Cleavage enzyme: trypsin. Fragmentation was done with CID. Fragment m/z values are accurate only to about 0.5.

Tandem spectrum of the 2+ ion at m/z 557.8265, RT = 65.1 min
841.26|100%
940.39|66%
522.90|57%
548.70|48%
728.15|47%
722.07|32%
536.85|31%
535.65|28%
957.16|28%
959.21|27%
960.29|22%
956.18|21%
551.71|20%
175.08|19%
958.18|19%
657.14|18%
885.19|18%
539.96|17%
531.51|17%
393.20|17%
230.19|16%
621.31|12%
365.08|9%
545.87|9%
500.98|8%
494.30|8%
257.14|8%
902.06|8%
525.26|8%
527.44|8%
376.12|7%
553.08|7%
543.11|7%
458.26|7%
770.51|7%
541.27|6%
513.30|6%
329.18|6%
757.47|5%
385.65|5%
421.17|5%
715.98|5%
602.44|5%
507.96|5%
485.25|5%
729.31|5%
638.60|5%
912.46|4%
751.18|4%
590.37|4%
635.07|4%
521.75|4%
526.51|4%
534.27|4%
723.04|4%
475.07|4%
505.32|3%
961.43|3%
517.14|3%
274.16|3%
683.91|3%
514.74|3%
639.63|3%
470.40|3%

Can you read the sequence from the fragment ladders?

Converting the precursor at m/z 557.8265 (2+) to neutral mass gives 1113.638 Da.

Take water plus a proton (19.018) as the start and read the y series from the C-terminus:
y1 175.08: +156.06 = R
y2 274.16: +99.08 = V
y4 458.26: +184.10 = a gap, perhaps A + L/I, or P + S
y5 621.31: +163.05 = Y
y6 722.07: +100.76 = T
Final y -> MH+: 392.58 = Y with the terminal +229.16

Start at 1.007 (a proton) and follow the b series from the N-terminus:
b1 393.20: +392.19 = Y with the terminal +229.16
b2 494.30: +101.10 = T
b3 657.14: +162.84 = Y
b4 728.15: +71.01 = A
b5 841.26: +113.11 = L/I
b6 940.39: +99.13 = V
Spacing between the final b ion and MH+ minus water: 156.25 = R

This spectrum was matched to (+229.16)-YTYALVR, which has a computed mass of 1113.639 Da. The ladders do not distinguish L from I.

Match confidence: 99%
Interpreted peaks: b5+ = 841.26 | b6+ = 940.39 | parent-H2O++ = 548.70 | b4+ = 728.15 | y6+ = 722.07 | y1+ = 175.08 | b3+ = 657.14 | b1+ = 393.20 | y5+ = 621.31 | a1+ = 365.08 | b2+ = 494.30 | y2-NH3+ = 257.14 | y4+ = 458.26 | b4+ iso1 = 729.31 | y6+ iso1 = 723.04 | y2+ = 274.16